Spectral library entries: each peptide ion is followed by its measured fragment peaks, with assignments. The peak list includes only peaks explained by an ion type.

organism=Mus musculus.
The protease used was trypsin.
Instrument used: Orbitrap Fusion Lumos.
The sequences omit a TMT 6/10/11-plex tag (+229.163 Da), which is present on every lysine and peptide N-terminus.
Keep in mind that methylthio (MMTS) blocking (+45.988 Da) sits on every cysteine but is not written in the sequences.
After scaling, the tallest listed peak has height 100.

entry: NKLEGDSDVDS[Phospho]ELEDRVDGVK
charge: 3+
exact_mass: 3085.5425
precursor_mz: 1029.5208
ms2:
  230.170: 55.11  # intact tag
  344.212: 5.97  # b1
  371.204: 5.77  # internal DRV
  376.275: 30.92  # y1
  451.784: 34.70  # y6^2
  472.302: 3.89  # b4^2
  509.298: 19.46  # y7^2
  532.365: 62.75  # y3
  558.327: 6.96  # b6^2
  630.362: 17.05  # y9^2
  647.392: 12.50  # y4
  659.356: 17.79  # b8^2
  673.475: 7.36  # a2
  685.876: 4.42  # y10-18^2
  694.884: 8.62  # y10^2
  701.470: 12.51  # b2
  729.394: 24.80  # y11-98^2
  746.460: 4.09  # y5
  766.404: 8.37  # b10^2
  786.558: 4.85  # a3
  814.554: 7.13  # b3
  836.440: 24.07  # y13-98^2
  902.561: 5.82  # y6
  937.470: 13.92  # y15-98^2
  937.970: 20.15  # y15-98^2 iso1
  943.597: 18.22  # b4
  996.861: 100.00  # precursor-98^3
  1044.016: 3.94  # b15-98^2
  1115.645: 32.73  # b6
  1229.109: 12.44  # b18-98^2
  1229.611: 32.57  # b18-98^2 iso1
  1317.703: 32.50  # b8
  1457.773: 4.16  # y11-98
  1458.771: 4.34  # y11-98 iso1
  1513.780: 4.72  # b10-18
  1531.797: 11.36  # b10
Match confidence: high

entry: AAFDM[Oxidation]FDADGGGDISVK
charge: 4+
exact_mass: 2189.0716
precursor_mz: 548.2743
ms2:
  115.050: 1.48  # internal GG
  120.080: 26.13  # imm(F)
  145.060: 3.15  # internal DG-28
  159.076: 2.34  # internal DA-28
  159.112: 11.88  # internal SV-28
  173.055: 3.74  # internal DG
  183.112: 1.32  # internal IS-18
  187.071: 2.86  # internal DA
  187.107: 2.48  # internal SV
  201.123: 4.77  # internal IS
  230.076: 7.91  # internal DGG
  230.170: 12.45  # intact tag
  238.175: 2.45  # y2^2
  263.069: 4.40  # internal DM[Oxidation]
  263.102: 7.63  # internal FD
  273.212: 1.69  # a1
  287.098: 5.87  # internal DGGG
  301.207: 4.84  # b1
  334.139: 1.72  # internal AFD
  344.249: 2.35  # a2
  372.244: 17.01  # b2
  376.275: 100.00  # y1
  410.136: 3.25  # internal FDM[Oxidation]
  475.343: 45.31  # y2
  491.317: 3.69  # a3
  519.312: 18.25  # b3
  525.162: 1.27  # internal DM[Oxidation]FD
  544.364: 3.36  # y3-18
  562.375: 78.08  # y3
  634.339: 59.62  # b4
  675.459: 6.28  # y4
  717.376: 7.97  # b5-64
  781.374: 36.67  # b5
  790.486: 1.32  # y5
  847.507: 1.90  # y6
  864.444: 2.56  # b6-64
  900.446: 2.04  # a6
  904.528: 1.96  # y7
  928.442: 7.45  # b6
  979.470: 11.38  # b7-64
  1043.468: 14.09  # b7
  1050.507: 5.05  # b8-64
  1114.505: 11.77  # b8
  1515.623: 1.48  # b13
Match confidence: high